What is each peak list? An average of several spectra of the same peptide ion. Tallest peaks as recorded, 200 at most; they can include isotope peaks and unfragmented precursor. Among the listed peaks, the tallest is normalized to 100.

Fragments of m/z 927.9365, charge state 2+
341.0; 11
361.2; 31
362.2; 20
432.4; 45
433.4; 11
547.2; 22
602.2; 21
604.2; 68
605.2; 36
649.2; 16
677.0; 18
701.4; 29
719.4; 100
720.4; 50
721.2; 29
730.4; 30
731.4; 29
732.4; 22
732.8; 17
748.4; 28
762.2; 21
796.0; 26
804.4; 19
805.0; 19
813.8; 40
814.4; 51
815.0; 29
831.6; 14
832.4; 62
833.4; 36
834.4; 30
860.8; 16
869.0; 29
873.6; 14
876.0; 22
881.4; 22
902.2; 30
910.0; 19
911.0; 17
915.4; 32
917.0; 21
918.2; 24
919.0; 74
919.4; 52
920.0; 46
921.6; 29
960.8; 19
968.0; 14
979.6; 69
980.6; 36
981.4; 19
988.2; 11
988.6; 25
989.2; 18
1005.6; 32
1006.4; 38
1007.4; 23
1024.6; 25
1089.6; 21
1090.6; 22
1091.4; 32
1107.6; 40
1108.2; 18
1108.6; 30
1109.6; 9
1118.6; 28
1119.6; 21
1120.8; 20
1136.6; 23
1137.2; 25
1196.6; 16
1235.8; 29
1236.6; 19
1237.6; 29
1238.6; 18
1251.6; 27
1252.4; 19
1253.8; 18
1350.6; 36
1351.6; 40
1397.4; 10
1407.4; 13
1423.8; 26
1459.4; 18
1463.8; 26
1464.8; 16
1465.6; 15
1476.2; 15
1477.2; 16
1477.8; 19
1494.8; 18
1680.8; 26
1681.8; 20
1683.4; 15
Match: EVYLNEQFLDGDAWR
Match probability: 0.99
Chemical formula: C84H119N21O27 | Calculated monoisotopic mass: 1853.8584 Da | Backbone bonds with an ion: 13 of 14 | Order taken from the database: E1-V2
Annotation:
  361.2 y2+
  432.4 y3+
  433.4 y3+ M+1
  547.2 y4+
  604.2 y5+
  719.4 y6+
  720.4 y6+ M+1
  730.4 b6-H2O+
  748.4 b6+
  813.8 y13++
  832.4 y7+
  833.4 y7+ M+1
  919.0 precursor-H2O++
  979.6 y8+
  980.6 y8+ M+1
  1107.6 y9+
  1118.6 b9-H2O+
  1136.6 b9+
  1236.6 y10+
  1251.6 b10+
  1252.4 b10+ M+1
  1350.6 y11+
  1423.8 b12+
  1463.8 y12+
  1464.8 y12+ M+1
  1494.8 b13+
  1680.8 b14+
  1681.8 b14+ M+1

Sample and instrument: Source species: Danio rerio. Ions fragmented via CID. Fragments were measured at unit resolution, so match them within 0.5 m/z.